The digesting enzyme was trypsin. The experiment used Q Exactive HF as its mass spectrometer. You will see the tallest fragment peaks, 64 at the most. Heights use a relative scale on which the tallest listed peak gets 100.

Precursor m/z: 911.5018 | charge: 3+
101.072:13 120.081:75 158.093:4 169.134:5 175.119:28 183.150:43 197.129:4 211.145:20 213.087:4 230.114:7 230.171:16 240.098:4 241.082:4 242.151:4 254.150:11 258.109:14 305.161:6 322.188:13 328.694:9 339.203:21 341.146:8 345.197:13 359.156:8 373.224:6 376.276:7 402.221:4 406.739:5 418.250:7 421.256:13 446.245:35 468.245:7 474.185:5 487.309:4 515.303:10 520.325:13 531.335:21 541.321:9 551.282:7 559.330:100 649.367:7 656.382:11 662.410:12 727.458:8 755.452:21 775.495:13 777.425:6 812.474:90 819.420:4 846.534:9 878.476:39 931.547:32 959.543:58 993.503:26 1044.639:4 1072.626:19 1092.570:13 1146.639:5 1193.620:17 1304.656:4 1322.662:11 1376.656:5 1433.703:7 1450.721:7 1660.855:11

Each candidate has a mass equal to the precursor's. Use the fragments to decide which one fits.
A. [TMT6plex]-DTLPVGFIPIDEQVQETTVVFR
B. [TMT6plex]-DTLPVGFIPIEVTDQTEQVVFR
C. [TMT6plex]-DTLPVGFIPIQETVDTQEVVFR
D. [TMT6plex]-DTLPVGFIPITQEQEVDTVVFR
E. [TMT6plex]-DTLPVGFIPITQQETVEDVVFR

The answer is C.

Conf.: 0.99
Peak annotations: 559.330 is b3; 812.474 is b6; 120.081 is imm(F); 959.543 is b7; 183.150 is LP-CO internal; 878.476 is y7; 446.245 is b2; 931.547 is a7; 175.119 is y1; 993.503 is y8; 531.335 is a3; 339.203 is PIQ internal; 755.452 is b5; 211.145 is LP internal; 1072.626 is b8; 1193.620 is y10; 230.171 is tag ion; 258.109 is QE internal; 322.188 is y2; 520.325 is y4; 345.197 is b1; 1092.570 is y9; 101.072 is imm(Q); 421.256 is y3; 656.382 is b4; 1660.855 is y14; 1322.662 is y11; 254.150 is PVG internal; 541.321 is b3-H2O; 359.156 is QET internal; 727.458 is a5; 341.146 is QET-H2O internal; 649.367 is y5; 1450.721 is y12; 468.245 is PIQE internal; 418.250 is a2; 1433.703 is y12-NH3; 230.114 is TQ internal; 777.425 is y6; 305.161 is y2-NH3; 474.185 is DTQE internal; 169.134 is PV-CO internal; 197.129 is PV internal; 1044.639 is a8; 1304.656 is y11-H2O; 242.151 is IQ internal; 240.098 is QE-H2O internal; 158.093 is y1-NH3